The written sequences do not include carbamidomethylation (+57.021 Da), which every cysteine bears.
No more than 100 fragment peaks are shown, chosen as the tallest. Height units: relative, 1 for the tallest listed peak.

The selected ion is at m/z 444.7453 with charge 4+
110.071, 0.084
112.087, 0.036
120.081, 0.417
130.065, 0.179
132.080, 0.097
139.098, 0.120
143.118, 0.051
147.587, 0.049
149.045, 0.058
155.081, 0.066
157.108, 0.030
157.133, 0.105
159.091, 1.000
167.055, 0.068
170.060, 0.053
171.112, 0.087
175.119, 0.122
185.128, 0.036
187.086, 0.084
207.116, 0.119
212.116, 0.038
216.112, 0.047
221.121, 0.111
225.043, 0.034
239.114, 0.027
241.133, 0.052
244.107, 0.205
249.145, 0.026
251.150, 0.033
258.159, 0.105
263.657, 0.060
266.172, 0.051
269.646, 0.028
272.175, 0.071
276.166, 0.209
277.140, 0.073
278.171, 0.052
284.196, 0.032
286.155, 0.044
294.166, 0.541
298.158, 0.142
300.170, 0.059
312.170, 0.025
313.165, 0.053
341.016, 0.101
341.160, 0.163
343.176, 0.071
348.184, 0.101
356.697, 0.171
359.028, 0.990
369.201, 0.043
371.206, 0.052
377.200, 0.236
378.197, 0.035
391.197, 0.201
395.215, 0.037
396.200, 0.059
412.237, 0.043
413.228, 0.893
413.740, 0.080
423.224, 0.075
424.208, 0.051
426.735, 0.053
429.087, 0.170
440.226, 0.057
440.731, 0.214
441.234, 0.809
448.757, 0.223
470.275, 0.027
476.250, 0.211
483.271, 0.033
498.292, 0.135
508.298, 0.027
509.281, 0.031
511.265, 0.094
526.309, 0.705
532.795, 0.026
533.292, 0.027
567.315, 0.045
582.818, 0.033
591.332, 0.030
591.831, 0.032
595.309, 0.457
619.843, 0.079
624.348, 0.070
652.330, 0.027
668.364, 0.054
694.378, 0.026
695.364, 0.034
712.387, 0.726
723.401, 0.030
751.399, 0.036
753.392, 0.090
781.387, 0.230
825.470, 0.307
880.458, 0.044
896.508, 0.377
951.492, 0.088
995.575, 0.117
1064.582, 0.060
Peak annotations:
mz,ion
110.07,imm(H)
112.09,imm(R-NH3)
120.08,imm(F)
143.12,int. VA-CO
147.59,b2++
155.08,int. PG
157.11,y1-H2O
157.13,int. AL-CO
159.09,imm(W)
171.11,int. VA
175.12,y1
185.13,int. AL
207.12,y3++
212.12,b3-H2O++
216.11,int. GW-CO
221.12,b3++
239.11,int. HT
244.11,int. GW
251.15,int. LH
258.16,int. WV-CO
263.66,y4++
266.17,a2
269.65,b4++
272.18,int. LW-CO
276.17,y2
277.14,b2-NH3
284.20,int. VAL
286.16,int. WV
294.17,b2
298.16,b5++
300.17,int. LW
341.16,int. PGW
343.18,int. GWV
348.18,y5-NH3++
356.70,y5++
371.21,int. ALW
391.20,b6++
395.22,y3-H2O
396.20,y3-NH3
413.23,y3
423.22,b3-H2O
424.21,b3-NH3
440.23,int. PGWV
440.73,b7++
441.23,b3
448.76,y7++
470.28,int. WVAL
476.25,b8++
498.29,y8++
508.30,y4-H2O
509.28,y4-NH3
511.27,int. PGWVA
526.31,y4
532.80,b9++
533.29,b9++ 13C
567.32,a5
582.82,y9-NH3++
591.33,y9++
591.83,y9++ 13C
595.31,b5
619.84,y10++
624.35,int. PGWVAL
668.36,y11++
694.38,y5-H2O
695.36,y5-NH3
712.39,y5
753.39,a6
781.39,b6
825.47,y6
880.46,b7
896.51,y7
951.49,b8
995.58,y8
1064.58,b9
Peptide: RHFPGWVALWLHTR
P(correct): 99%
Modified residues: none | Mass error: -0.6 ppm | Share of listed intensity explained: 80% | From protein: DNA-binding protein REPIN1 (REPIN1, Q9BWE0) | Protein positions: 64-77 | Observed mass: 1774.952 Da | Residues the ladder does not order: R1-H2

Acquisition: Origin (species): Homo sapiens. The digestion used trypsin. Spectra were acquired by HCD fragmentation.